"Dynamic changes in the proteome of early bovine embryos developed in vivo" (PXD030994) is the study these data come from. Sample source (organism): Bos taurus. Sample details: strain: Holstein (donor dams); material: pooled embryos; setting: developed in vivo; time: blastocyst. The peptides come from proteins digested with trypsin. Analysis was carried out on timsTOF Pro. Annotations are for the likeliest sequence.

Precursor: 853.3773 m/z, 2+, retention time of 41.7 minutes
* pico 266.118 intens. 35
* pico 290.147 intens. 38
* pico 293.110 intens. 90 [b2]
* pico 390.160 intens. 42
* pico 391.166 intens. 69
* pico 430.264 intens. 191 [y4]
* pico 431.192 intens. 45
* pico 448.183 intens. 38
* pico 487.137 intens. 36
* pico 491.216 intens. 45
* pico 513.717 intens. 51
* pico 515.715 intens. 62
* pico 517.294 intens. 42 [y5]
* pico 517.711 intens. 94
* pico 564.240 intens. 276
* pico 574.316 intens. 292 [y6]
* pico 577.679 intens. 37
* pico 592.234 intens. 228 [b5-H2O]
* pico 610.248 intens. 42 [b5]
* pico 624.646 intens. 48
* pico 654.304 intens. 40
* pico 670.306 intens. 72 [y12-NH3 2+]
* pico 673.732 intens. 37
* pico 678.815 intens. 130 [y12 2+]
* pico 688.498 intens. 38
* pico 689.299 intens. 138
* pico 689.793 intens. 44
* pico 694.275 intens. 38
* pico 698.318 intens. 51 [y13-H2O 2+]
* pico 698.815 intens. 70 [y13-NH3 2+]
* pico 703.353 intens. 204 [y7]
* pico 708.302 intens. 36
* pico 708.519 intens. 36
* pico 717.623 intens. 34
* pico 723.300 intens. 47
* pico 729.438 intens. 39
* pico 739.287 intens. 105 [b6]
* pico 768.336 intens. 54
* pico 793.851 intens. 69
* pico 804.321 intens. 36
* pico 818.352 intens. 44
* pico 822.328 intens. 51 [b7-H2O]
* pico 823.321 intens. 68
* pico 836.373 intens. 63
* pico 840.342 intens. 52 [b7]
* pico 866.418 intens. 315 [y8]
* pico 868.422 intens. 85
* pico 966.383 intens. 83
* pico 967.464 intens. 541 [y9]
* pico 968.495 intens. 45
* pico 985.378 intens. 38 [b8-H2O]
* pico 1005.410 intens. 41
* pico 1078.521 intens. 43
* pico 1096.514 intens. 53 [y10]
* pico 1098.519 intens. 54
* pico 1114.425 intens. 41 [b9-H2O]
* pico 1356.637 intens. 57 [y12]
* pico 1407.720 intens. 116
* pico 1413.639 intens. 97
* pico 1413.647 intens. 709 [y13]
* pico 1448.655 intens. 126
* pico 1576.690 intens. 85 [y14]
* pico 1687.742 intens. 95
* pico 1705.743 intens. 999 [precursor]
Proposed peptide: EYGPYETYEGSPVSK (0.99)
Modifications: none
Molecular formula: C77H108N16O28
Calculated mass: 1704.7519 Da
Precursor error: -6.9 ppm
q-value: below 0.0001
Protein match: Ribonucleoside-diphosphate reductase (RRM1, F1MSF1)
Location: 549-563
Organism: Bos taurus
Precursor neutral mass: 1704.740 Da